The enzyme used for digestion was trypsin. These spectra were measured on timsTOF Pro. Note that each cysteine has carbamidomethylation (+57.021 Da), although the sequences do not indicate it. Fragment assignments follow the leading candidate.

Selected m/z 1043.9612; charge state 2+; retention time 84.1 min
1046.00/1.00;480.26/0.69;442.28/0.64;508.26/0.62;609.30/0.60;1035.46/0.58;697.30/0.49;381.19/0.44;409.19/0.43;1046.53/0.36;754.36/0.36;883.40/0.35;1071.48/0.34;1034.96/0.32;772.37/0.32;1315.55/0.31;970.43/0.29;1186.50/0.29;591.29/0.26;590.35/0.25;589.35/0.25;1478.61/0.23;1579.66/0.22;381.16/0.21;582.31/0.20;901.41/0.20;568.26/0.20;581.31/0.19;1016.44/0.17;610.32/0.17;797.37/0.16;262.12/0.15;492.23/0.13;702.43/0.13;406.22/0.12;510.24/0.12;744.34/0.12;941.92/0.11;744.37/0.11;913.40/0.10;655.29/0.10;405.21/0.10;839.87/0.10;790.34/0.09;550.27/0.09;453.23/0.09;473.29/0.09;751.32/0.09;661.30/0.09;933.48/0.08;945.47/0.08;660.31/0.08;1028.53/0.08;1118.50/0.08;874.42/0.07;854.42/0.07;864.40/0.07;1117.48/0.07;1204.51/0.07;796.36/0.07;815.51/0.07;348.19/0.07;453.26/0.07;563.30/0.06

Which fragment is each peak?
m/z 453.23: y3 +FMR
m/z 568.26: y4 +D
m/z 697.30: y5 +E
m/z 796.36: y6 +V
m/z 883.40: y7 +S
m/z 970.43: y8 +S
m/z 1071.48: y9 +T
m/z 1186.50: y10 +D
m/z 1315.55: y11 +E
m/z 1478.61: y12 +Y
m/z 1579.66: y13 +T
m/z 790.34: y13 2+
m/z 839.87: y14 2+ +V
m/z 913.40: y15 2+ +F
m/z 941.92: y16 2+ +G
m/z 262.12: b3 +GFG
m/z 409.19: b4 +F
m/z 508.26: b5 +V
m/z 609.30: b6 +T
m/z 772.37: b7 +Y
m/z 901.41: b8 +E
m/z 1016.44: b9 +D
m/z 1117.48: b10 +T
m/z 1204.51: b11 +S
m/z 591.29: b6-H2O
m/z 754.36: b7-H2O
m/z 381.19: a4
m/z 480.26: a5
m/z 581.31: a6
m/z 744.37: a7
m/z 1034.96: precursor-H2O 2+
m/z 1035.46: precursor-NH3 2+
m/z 348.19: internal-FVT
m/z 405.21: internal-GFVT
m/z 1118.50: b10 iso1

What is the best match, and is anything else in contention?
1) GFGFVTYEDTSSVEDFMR (prob. 99%)
Probably mixed in: DHQPCIIFMDEIDAIGGR (2+, m/z 1043.99): b3 381.16, y5 473.29, b6 751.32, b7 864.40, y9 945.47